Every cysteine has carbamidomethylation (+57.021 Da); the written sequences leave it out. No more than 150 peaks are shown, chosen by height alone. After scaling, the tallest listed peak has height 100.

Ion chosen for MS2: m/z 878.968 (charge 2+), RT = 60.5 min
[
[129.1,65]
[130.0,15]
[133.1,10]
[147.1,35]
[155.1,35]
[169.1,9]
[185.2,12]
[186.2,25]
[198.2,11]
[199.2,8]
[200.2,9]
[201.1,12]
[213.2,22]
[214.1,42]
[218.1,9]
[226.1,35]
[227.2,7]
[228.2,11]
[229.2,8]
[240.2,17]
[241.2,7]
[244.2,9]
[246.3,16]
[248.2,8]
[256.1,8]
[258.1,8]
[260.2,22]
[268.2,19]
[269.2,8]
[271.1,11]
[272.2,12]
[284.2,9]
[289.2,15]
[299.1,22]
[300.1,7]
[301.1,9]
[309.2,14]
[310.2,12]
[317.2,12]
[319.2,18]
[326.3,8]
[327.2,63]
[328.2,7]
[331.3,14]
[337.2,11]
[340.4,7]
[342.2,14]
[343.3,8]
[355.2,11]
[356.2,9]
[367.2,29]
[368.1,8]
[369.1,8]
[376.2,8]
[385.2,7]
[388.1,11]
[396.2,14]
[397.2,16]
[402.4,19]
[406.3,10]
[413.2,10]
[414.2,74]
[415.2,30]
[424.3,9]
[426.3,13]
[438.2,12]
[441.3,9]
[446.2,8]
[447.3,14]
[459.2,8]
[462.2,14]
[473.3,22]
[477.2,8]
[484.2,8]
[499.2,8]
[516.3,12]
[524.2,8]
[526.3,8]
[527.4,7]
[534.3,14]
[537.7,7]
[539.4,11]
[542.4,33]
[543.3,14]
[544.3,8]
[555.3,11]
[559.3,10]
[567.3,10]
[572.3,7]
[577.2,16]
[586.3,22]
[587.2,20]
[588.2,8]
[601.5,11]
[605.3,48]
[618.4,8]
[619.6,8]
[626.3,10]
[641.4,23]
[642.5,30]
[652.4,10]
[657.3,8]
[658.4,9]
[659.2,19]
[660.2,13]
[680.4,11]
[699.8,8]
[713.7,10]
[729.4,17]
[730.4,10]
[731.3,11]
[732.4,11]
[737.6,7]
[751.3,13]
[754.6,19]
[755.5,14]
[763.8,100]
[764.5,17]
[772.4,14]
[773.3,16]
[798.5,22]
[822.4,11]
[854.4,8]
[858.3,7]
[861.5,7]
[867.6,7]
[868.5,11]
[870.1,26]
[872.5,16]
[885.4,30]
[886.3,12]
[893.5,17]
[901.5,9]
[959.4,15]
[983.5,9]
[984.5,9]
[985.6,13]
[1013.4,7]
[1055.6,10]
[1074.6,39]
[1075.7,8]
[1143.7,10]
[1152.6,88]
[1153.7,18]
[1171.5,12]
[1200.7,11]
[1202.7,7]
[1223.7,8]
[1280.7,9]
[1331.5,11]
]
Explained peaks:
m/z 1152.6: y12
m/z 129.1: y1-H2O
m/z 605.3: b6
m/z 147.1: y1
m/z 885.4: y9
m/z 870.1: p-H2O 2+
m/z 260.2: y2
m/z 586.3: y6
m/z 473.3: y5
m/z 798.5: y8
m/z 402.4: y4
m/z 1153.7: y12 isotope
m/z 577.2: a6
m/z 289.2: b2
m/z 959.4: b10
m/z 331.3: y3
m/z 534.3: b5
m/z 447.3: b4
m/z 886.3: y9 isotope
m/z 516.3: b5-H2O
m/z 272.2: b2-NH3
m/z 1171.5: b12
m/z 271.1: b2-H2O
m/z 731.3: a8
m/z 1055.6: y11
m/z 1223.7: y13
m/z 854.4: b9-H2O
m/z 376.2: b3
m/z 867.6: y9-H2O
m/z 385.2: y4-NH3
Sequence: KCSASAPGLSPDIAAALK
Confidence in the match: almost certain
Elemental formula: C75H129N21O25S
Backbone bonds with an ion: 14 of 17
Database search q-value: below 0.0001
Neutral mass: 1755.921 Da

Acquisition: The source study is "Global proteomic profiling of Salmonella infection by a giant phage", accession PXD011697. Taxonomy: Salmonella phage SPN3US. Recorded for this sample: material: cells; medium: M9CA medium with glucose. Proteins were digested with trypsin. The instrument used was Orbitrap Fusion Lumos. Fragment masses are of low resolution, good to about 0.5 m/z.